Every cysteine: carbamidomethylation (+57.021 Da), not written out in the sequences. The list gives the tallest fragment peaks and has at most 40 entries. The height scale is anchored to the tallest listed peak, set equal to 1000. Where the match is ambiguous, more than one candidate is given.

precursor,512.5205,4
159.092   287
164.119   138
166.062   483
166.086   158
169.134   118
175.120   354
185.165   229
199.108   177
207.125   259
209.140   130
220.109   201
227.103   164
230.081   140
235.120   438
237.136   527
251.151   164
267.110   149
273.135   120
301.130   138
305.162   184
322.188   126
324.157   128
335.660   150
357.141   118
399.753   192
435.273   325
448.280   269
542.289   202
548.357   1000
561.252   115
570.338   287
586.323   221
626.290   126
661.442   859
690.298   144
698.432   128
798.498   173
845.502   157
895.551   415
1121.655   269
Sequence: VHYM[+15.9949]IHEPEPHILLFR (0.99)
Mods: oxidation on M4
Mass error: +1.0 ppm
Backbone bonds with an ion: 9 of 15
Measured neutral mass: 2046.053 Da
Order taken from the database: V1-H2, Y3-E7, P8-E9
Marked peaks:
- 548.357: y4
- 661.442: y5
- 237.136: b2
- 235.120: PH internal
- 895.551: y7
- 175.120: y1
- 435.273: y3
- 448.280: y7++
- 1121.655: y9
- 207.125: PH-CO internal
- 399.753: y6++
- 305.162: y2-NH3
- 199.108: EP-CO internal
- 798.498: y6
- 227.103: EP internal
- 251.151: IH internal
- 267.110: HE internal
- 301.130: HY internal
- 209.140: a2
- 324.157: PEP internal
- 322.188: y2
- 273.135: HY-CO internal
- 561.252: HYM[+15.9949]I internal

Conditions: The sample is from Homo sapiens. The sample: material: cultured colon cancer cells; method: Q Exactive LC-MS/MS. The data were collected using HCD fragmentation.